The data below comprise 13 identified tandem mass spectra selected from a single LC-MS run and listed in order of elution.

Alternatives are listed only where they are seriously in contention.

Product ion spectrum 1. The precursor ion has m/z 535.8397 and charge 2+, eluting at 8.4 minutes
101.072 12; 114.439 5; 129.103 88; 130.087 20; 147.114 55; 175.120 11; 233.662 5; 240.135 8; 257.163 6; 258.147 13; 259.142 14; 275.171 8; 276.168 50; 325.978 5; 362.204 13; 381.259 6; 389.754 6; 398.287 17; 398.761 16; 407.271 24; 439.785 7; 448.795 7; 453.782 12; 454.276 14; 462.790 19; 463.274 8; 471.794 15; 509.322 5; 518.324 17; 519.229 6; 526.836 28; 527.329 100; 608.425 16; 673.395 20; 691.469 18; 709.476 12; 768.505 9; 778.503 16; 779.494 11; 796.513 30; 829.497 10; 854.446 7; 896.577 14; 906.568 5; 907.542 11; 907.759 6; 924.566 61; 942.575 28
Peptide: KLRPLTSQK [99%]
Calculated mass: 1069.6608 Da; Matched intensity: 79%; Bonds covered: 7 of 8; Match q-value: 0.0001; Protein: Translation initiation factor IF-2 (infB, A0A1M6B4N7); Residues whose order the peaks leave open: P4-L5
Peak identities: Imm-Q 101.072; y1-H2O+ 129.103; y1-NH3+ 130.087; y1+ 147.114; y2-H2O+ 257.163; y2-NH3+ 258.147; y2+ 275.171; y3+ 362.204; b3-NH3+ 381.259; b7-H2O++ 389.754; b3+ 398.287; b7++ 398.761; b8-H2O++ 453.782; b8-NH3++ 454.276; b8++ 462.790; y8-NH3++ 463.274; y8++ 471.794; prec-H2O++ 526.836; prec-NH3++ 527.329; b5+ 608.425; y6+ 673.395; b6-H2O+ 691.469; b6+ 709.476; b7-H2O+ 778.503; b7-NH3+ 779.494; b7+ 796.513; y7+ 829.497; a8+ 896.577; b8-H2O+ 906.568; b8-NH3+ 907.542; b8+ 924.566; y8+ 942.575

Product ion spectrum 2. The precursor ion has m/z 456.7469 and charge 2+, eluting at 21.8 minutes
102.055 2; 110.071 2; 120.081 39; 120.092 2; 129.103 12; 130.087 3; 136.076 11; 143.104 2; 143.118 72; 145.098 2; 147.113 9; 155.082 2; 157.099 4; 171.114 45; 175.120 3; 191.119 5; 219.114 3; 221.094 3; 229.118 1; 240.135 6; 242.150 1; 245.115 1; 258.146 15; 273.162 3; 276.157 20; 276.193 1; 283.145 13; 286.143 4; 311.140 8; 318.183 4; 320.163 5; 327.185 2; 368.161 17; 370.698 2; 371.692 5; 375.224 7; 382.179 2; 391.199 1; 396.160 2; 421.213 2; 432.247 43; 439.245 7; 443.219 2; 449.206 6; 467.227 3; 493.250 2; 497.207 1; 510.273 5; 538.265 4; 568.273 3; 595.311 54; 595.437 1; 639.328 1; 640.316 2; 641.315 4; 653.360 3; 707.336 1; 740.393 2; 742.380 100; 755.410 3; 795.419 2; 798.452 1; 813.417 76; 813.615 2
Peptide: VAFYGVEK [99%]
Calculated mass: 911.4753 Da; Matched intensity: 89%; Bonds covered: 7 of 7; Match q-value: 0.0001; Residues whose order the peaks leave open: none
Peak identities: Imm-E 102.055; Imm-F 120.081; y1-H2O+ 129.103; y1-NH3+ 130.087; Imm-Y 136.076; a2+ 143.118; y1+ 147.113; int GV 157.099; b2+ 171.114; int AF-CO 191.119; int AF 219.114; int YG 221.094; int VE 229.118; y2-H2O+ 258.146; y2+ 276.157; int FY-CO 283.145; int GVE 286.143; int FY 311.140; b3+ 318.183; int YGV 320.163; int FYG 368.161; y6++ 371.692; y3+ 375.224; int AFY 382.179; y4+ 432.247; int YGVE 449.206; a5+ 510.273; b5+ 538.265; y5+ 595.311; y6+ 742.380; y7+ 813.417

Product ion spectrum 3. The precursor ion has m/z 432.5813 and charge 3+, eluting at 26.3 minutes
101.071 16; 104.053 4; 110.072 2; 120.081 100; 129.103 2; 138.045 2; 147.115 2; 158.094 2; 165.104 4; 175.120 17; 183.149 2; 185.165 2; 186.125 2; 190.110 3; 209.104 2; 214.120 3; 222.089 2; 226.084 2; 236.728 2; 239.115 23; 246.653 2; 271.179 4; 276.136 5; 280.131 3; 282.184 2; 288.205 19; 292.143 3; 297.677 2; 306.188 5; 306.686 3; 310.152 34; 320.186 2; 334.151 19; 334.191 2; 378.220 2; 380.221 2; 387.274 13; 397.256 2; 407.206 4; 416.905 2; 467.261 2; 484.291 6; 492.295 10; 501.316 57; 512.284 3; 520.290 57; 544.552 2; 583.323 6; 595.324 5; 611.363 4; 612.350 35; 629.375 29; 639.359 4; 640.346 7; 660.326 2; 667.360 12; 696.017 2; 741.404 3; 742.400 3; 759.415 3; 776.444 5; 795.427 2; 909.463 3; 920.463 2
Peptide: THAPLFQNVLR [99%]
Calculated mass: 1294.7146 Da; Matched intensity: 80%; Bonds covered: 9 of 10; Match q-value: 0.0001; Residues whose order the peaks leave open: T1-H2
Peak identities: Imm-Q 101.071; Imm-H 110.072; Imm-F 120.081; y1-NH3+ 158.094; y1+ 175.120; int NV-CO 186.125; int HA 209.104; int NV 214.120; b2+ 239.115; y2-NH3+ 271.179; int FQ 276.136; int APL 282.184; y2+ 288.205; b3-H2O+ 292.143; b3+ 310.152; y3+ 387.274; b4+ 407.206; y4-NH3+ 484.291; a5+ 492.295; y4+ 501.316; b5+ 520.290; y5-NH3+ 612.350; y5+ 629.375; b6+ 667.360; y6-NH3+ 759.415; y6+ 776.444; b8+ 909.463

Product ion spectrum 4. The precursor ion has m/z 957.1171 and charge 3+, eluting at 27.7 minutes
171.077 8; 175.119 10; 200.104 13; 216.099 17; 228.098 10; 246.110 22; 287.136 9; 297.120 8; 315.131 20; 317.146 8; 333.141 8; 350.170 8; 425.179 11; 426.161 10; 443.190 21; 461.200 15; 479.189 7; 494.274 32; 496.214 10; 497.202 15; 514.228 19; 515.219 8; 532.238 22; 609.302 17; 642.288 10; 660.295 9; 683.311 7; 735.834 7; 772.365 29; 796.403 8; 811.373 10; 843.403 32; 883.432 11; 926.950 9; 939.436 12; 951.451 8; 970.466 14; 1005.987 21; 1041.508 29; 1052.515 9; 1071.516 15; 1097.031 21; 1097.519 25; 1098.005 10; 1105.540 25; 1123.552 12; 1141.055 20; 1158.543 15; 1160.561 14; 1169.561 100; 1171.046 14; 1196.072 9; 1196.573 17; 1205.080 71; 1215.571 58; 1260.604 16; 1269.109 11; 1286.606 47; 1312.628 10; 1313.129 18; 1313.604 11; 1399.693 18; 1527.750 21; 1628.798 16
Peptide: SGTSQAGAQAASSHTGALAGSDLAYDTAFR [99%]
Calculated mass: 2868.3274 Da; Matched intensity: 80%; Bonds covered: 23 of 29; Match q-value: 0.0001; Residues whose order the peaks leave open: S1-T3, G16-A17, D22-L23, T27-F29
Peak identities: y1+ 175.119; int QA 200.104; int SQ 216.099; b3-H2O+ 228.098; b3+ 246.110; int SQA 287.136; b4-H2O+ 315.131; int TSQ 317.146; b4+ 333.141; b5-H2O+ 443.190; b5+ 461.200; y4+ 494.274; b6-H2O+ 514.228; b6+ 532.238; y5+ 609.302; b8-H2O+ 642.288; b8+ 660.295; b17++ 735.834; y6+ 772.365; y7+ 843.403; y17++ 883.432; y18++ 926.950; prec-NH3+++ 951.451; y19++ 970.466; y20++ 1005.987; y21++ 1041.508; y9+ 1071.516; y22++ 1105.540; y23++ 1141.055; y10+ 1158.543; y24-H2O++ 1160.561; y24++ 1169.561; y25-H2O++ 1196.072; y25-NH3++ 1196.573; y25++ 1205.080; y11+ 1215.571; y26-NH3++ 1260.604; y26++ 1269.109; y12+ 1286.606; y27++ 1312.628; y27++ iso1 1313.129; y13+ 1399.693; y15+ 1527.750; y16+ 1628.798

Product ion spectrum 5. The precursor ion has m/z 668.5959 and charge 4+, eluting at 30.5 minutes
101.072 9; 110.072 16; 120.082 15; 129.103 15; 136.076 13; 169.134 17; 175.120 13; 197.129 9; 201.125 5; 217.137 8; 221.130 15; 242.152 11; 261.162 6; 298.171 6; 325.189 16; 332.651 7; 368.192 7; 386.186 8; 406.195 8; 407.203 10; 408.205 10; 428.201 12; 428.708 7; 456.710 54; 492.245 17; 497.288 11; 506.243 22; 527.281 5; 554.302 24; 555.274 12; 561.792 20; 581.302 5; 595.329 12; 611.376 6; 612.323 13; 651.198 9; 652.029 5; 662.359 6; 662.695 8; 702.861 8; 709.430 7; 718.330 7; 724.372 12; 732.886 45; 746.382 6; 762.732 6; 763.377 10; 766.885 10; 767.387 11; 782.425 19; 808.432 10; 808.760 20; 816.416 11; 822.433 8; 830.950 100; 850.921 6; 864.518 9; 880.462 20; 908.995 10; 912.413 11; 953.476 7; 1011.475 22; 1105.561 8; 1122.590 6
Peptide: TFHNAFHGVPVQITPAMLDTYRR [99%]
Calculated mass: 2670.3489 Da; Matched intensity: 72%; Bonds covered: 12 of 22; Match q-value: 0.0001; Protein: Trehalose synthase (ADP-glucose) (SAMN02745219_00154, A0A1M6AI09); Residues whose order the peaks leave open: T1-F2, N4-F6, Q12-I13, P15-D19, T20-R22
Peak identities: Imm-Q 101.072; Imm-H 110.072; Imm-F 120.082; Imm-Y 136.076; int VP-CO 169.134; y1+ 175.120; int VP 197.129; a2+ 221.130; int QI 242.152; y4++ 298.171; int PVQ 325.189; b3+ 386.186; b7++ 428.201; b8++ 456.710; b9++ 506.243; y14+++ 554.302; y9++ 561.792; y4+ 595.329; y10++ 612.323; b6+ 718.330; y12-NH3++ 724.372; y12++ 732.886; y20+++ 762.732; b14-NH3++ 766.885; b14-NH3++ iso1 767.387; y13++ 782.425; y21+++ 808.432; y21+++ iso1 808.760; y14-NH3++ 822.433; y14++ 830.950; b16-NH3++ 850.921; y16++ 908.995; b8+ 912.413; b9+ 1011.475; y9-NH3+ 1105.561; y9+ 1122.590

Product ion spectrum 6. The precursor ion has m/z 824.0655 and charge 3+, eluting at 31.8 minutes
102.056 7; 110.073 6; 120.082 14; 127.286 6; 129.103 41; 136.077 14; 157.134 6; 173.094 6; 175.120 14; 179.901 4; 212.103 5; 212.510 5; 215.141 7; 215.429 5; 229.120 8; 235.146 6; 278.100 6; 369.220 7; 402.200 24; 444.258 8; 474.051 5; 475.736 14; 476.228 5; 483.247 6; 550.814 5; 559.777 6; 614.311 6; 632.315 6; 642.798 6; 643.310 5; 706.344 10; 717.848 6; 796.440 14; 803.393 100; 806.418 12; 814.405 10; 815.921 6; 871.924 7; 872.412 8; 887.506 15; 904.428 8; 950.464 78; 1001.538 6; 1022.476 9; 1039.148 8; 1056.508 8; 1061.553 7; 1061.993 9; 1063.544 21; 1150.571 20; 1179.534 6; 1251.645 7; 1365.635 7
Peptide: ATITNMGAETGATTSIFPSDEVTR [90%]
Calculated mass: 2469.1693 Da; Matched intensity: 54%; Bonds covered: 9 of 23; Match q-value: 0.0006; Protein: Aconitase (SAMN02745219_01632, A0A1M6G4Z4); Residues whose order the peaks leave open: A1-T2, I3-M6, G7-T13, S19-T23
Peak identities: Imm-E 102.056; Imm-F 120.082; b2+ 173.094; y1+ 175.120; int TI 215.141; int EV 229.120; b4-H2O+ 369.220; y7++ 402.200; y8++ 475.736; b6-H2O+ 614.311; b6+ 632.315; y6+ 706.344; y7+ 803.393; y8+ 950.464; y9+ 1063.544; y10+ 1150.571; y11+ 1251.645

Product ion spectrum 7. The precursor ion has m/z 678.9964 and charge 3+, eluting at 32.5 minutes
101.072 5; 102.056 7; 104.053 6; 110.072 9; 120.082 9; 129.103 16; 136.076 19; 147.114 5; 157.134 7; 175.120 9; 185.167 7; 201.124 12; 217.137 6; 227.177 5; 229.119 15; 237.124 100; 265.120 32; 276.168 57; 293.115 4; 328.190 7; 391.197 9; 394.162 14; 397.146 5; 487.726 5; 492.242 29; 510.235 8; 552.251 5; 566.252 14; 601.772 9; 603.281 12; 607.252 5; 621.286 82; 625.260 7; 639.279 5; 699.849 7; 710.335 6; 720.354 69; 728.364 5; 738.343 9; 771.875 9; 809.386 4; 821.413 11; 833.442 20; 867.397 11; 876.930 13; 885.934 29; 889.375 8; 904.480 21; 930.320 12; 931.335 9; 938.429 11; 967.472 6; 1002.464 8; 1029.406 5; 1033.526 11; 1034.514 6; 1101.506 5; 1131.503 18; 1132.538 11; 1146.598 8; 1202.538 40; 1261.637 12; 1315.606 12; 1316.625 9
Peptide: TYEVSGHDLEALVETDTR [99%]
Calculated mass: 2033.9542 Da; Matched intensity: 78%; Bonds covered: 17 of 17; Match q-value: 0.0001; Protein: DNA-binding transcriptional regulator, GntR family (SAMN02745219_00758, A0A1M6CUF7); Residues whose order the peaks leave open: none
Peak identities: Imm-E 102.056; Imm-H 110.072; Imm-Y 136.076; y1+ 175.120; int EV-CO 201.124; int EV 229.119; a2+ 237.124; b2+ 265.120; y2+ 276.168; int YE 293.115; y3+ 391.197; b3+ 394.162; int SGHD 397.146; y4+ 492.242; b10++ 566.252; b11++ 601.772; y5-H2O+ 603.281; y5+ 621.286; y12++ 699.849; y6+ 720.354; y13++ 728.364; y14++ 771.875; y15++ 821.413; y7+ 833.442; y16-H2O++ 876.930; y16++ 885.934; b8+ 889.375; y8+ 904.480; y17++ 967.472; b9+ 1002.464; y9+ 1033.526; b10+ 1131.503; y10+ 1146.598; b11+ 1202.538; y11+ 1261.637; b12+ 1315.606

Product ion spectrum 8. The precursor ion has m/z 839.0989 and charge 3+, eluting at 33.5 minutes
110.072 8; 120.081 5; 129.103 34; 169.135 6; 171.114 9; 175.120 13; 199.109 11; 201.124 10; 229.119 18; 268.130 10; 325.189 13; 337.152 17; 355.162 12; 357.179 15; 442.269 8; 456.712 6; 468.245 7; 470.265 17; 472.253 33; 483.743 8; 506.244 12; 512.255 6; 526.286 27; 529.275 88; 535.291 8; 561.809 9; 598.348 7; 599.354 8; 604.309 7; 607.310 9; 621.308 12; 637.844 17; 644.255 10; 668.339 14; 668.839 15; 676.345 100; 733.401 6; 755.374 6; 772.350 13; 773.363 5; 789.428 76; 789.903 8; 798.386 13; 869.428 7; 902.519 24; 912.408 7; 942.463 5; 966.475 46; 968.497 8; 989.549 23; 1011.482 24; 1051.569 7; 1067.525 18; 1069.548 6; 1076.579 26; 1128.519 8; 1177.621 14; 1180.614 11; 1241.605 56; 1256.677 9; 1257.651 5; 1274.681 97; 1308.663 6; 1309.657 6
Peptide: TFHNAFHGVPVQITPAMLDTYR [90%]
Calculated mass: 2514.2478 Da; Matched intensity: 20%; Bonds covered: 9 of 21; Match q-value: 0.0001; Protein: Trehalose synthase (ADP-glucose) (SAMN02745219_00154, A0A1M6AI09); Residues whose order the peaks leave open: T1-G8, P10-V11, M17-Y21
Peak identities: Imm-H 110.072; Imm-F 120.081; y1+ 175.120; b8++ 456.712; y8++ 483.743; b9++ 506.244; b11++ 604.309; b12++ 668.339; b12++ iso1 668.839; y6+ 798.386; y7+ 869.428; b8+ 912.408; y8+ 966.475; b9+ 1011.482; y9+ 1067.525; y10+ 1180.614; y11+ 1308.663; y11+ iso1 1309.657

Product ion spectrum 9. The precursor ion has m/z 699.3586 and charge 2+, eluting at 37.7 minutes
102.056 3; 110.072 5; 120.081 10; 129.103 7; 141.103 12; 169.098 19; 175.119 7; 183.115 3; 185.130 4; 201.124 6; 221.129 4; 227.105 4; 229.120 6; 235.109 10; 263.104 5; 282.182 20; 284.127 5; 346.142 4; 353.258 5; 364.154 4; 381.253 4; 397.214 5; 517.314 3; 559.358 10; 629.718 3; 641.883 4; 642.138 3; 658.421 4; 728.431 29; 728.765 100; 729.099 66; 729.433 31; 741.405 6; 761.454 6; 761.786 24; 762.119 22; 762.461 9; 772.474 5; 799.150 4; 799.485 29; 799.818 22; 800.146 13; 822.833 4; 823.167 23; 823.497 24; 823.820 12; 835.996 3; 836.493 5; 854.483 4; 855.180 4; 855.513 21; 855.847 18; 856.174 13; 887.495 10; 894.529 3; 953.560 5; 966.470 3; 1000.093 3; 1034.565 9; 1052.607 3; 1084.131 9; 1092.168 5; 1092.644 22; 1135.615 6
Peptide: DFTFDNVALVTR [90%]
Calculated mass: 1396.6987 Da; Matched intensity: 11%; Bonds covered: 7 of 11; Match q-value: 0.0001; Protein: Phosphoglucomutase (SAMN02745219_02185, A0A1M6I1P1); Residues whose order the peaks leave open: D1-F2, A8-T11
Peak identities: Imm-F 120.081; y1+ 175.119; a2+ 235.109; b2+ 263.104; b3-H2O+ 346.142; b3+ 364.154; y5+ 559.358; y6+ 658.421; y7+ 772.474; y8+ 887.495; y9+ 1034.565; y10+ 1135.615

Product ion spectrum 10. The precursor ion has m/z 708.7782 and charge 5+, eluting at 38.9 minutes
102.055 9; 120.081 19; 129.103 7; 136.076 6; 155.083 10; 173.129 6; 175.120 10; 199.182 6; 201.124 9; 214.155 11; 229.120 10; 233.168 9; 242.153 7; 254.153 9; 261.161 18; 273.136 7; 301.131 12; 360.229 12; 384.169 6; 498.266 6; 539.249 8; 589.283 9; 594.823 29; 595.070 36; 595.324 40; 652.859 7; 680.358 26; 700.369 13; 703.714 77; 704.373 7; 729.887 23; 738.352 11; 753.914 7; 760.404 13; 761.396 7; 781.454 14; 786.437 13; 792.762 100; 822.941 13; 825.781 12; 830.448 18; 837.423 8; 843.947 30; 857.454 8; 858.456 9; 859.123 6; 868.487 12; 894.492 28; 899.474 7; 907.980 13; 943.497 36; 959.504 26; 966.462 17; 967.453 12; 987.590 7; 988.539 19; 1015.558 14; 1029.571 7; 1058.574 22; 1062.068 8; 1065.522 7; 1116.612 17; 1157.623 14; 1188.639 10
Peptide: VTDFGAFVEVVPGVFGMPGKEGLVHISHLAHHR [90%]
Calculated mass: 3538.8296 Da; Matched intensity: 39%; Bonds covered: 12 of 32; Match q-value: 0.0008; Protein: Polyribonucleotide nucleotidyltransferase (pnp, A0A1M6B5I4); Residues whose order the peaks leave open: V1-T2, D3-F7, G13-V14, G16-M17, P18-I26, S27-H32
Peak identities: Imm-E 102.055; Imm-F 120.081; a2+ 173.129; y1+ 175.120; b2+ 201.124; int VPG 254.153; int PGVFGM 589.283; y10-H2O++ 594.823; y10-NH3++ 595.324; b7+ 738.352; y21+++ 760.404; y22+++ 792.762; y23+++ 825.781; b8+ 837.423; y7+ 857.454; y7+ iso1 858.456; y16++ 894.492; b9+ 966.462; y18++ 988.539; y19++ 1062.068; b10+ 1065.522; y22++ 1188.639

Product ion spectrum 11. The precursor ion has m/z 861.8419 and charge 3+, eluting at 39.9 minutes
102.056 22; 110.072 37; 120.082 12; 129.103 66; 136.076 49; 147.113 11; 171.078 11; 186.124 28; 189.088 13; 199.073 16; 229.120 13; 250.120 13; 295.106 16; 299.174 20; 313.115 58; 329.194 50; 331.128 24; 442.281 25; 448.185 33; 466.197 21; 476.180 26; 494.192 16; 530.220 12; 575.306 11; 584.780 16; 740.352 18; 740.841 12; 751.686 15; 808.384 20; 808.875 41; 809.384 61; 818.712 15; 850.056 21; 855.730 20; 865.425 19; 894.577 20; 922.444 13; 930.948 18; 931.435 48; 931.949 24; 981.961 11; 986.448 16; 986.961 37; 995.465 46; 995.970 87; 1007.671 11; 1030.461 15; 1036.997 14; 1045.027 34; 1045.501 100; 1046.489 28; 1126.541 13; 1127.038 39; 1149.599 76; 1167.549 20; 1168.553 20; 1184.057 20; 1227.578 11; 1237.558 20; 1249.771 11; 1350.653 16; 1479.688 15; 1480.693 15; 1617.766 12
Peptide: LANLGIKAIILEGKPAGSDWYLLK [90%]
Calculated mass: 2582.4836 Da; Matched intensity: 18%; Bonds covered: 6 of 23; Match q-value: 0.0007; Protein: Aldehyde:ferredoxin oxidoreductase (SAMN02745219_01163, A0A1M6EA57); Residues whose order the peaks leave open: L1-N3, L4-I9, L11-E12, G13-K14, P15-L23
Peak identities: Imm-E 102.056; y1-H2O+ 129.103; Imm-Y 136.076; y1+ 147.113; b3+ 299.174; y10++ 575.306; b9+ 894.577; b10+ 1007.671; y10+ 1149.599; b12+ 1249.771

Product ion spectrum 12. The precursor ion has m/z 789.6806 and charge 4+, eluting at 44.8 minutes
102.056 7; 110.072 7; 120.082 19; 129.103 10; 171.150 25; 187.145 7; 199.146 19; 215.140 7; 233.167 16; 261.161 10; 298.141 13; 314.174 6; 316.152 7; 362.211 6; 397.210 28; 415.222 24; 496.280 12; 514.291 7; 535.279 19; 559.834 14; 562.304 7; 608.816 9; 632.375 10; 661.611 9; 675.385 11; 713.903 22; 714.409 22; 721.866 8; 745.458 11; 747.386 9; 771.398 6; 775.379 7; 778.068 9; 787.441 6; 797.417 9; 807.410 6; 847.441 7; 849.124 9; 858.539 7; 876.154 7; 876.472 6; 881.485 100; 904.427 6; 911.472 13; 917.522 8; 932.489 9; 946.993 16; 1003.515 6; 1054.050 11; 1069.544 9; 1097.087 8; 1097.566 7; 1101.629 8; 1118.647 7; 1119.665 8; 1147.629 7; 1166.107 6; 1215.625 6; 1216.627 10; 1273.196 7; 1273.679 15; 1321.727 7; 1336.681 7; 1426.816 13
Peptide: VVDTVPPGVVFTSFHFPEVAINKLTNTAR [90%]
Calculated mass: 3154.6815 Da; Matched intensity: 54%; Bonds covered: 11 of 28; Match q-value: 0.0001; Protein: Formate dehydrogenase (NADP) alpha subunit (SAMN02745219_03250, A0A1M6LVE9); Residues whose order the peaks leave open: P7-V10, F11-H15, P17-I21, N22-K23, T25-R29
Peak identities: Imm-E 102.056; Imm-H 110.072; Imm-F 120.082; a2+ 171.150; int LT-CO 187.145; b2+ 199.146; int LT 215.140; int VDT-H2O 298.141; b3+ 314.174; int VDT 316.152; b4-H2O+ 397.210; b4+ 415.222; b5-H2O+ 496.280; b5+ 514.291; y5+ 562.304; y6+ 675.385; y13++ 713.903; y13++ iso1 714.409; y14++ 787.441; y23+++ 849.124; y24+++ 881.485; y8+ 917.522; y19++ 1097.087; y23++ 1273.196; y24++ 1321.727; y13+ 1426.816

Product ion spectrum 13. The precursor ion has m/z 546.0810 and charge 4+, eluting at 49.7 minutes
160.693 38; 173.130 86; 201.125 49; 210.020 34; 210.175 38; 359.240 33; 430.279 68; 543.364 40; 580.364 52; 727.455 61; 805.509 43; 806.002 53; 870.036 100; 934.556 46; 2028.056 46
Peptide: LSLEEGVEILKKADLLALAR [90%]
Calculated mass: 2180.2780 Da; Matched intensity: 73%; Bonds covered: 8 of 19; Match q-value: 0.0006; Protein: Cyclic dehypoxanthine futalosine synthase (mqnC, A0A1M6J5X2); Residues whose order the peaks leave open: L1-S2, G6-V7, E8-L15, L18-R20
Peak identities: a2+ 173.130; b2+ 201.125; y3+ 359.240; y4+ 430.279; y5+ 543.364; y16+++ 580.364; y13++ 727.455; y15++ 805.509; y16++ 870.036; y17++ 934.556

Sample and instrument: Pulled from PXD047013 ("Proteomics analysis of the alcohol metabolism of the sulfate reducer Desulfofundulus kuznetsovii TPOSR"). Taxon: Desulfofundulus sp. TPOSR. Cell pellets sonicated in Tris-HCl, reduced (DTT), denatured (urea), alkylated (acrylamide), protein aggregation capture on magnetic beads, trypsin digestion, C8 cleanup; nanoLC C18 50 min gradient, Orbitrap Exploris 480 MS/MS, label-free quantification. The sample: strain: TPOSR (DSM 110707); genome: GCF_011393055.1; material: cells; treatment: lactate (20 mM) as electron donor; time: mid-exponential phase. The enzyme used for digestion was trypsin. Tandem mass spectra were obtained on Orbitrap Exploris 480 by means of HCD fragmentation.